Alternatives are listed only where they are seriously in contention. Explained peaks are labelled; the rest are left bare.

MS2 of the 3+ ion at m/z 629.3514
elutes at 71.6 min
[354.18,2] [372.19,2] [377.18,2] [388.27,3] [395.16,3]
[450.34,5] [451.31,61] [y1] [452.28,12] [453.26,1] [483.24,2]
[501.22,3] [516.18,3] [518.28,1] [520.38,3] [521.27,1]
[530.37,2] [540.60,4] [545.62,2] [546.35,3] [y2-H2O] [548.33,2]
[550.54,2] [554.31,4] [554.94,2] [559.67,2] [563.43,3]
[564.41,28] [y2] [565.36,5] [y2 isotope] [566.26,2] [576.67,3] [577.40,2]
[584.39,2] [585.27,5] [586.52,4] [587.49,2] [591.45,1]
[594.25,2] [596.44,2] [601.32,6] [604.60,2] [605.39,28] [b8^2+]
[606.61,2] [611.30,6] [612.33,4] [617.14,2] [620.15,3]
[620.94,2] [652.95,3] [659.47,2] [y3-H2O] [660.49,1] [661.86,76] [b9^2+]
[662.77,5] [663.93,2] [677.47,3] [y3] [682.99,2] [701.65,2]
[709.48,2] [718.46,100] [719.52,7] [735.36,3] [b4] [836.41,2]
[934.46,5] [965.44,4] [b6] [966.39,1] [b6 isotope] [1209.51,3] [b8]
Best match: (tmtpro)-FPDATEDELLK(tmtpro)
Certainty: 0.99
Next best: none found
Calculated mass: 1885.0330 Da
Backbone bonds with an ion: 5 of 10
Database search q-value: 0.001
Species: Homo sapiens
Precursor neutral mass: 1885.032 Da

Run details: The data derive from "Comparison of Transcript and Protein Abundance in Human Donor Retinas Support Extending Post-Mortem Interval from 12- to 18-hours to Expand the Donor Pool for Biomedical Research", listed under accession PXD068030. Organism: Homo sapiens. The sample: material: retina (macular punch inferior to fovea); mixed in multiplex: post-mortem interval 12 h and 18 h, 7 donors; fraction: high pH fraction 22% acetonitrile. Protease used: trypsin. Data were collected with CID fragmentation on Orbitrap Eclipse. Expect fragment mass errors of up to 0.5 m/z.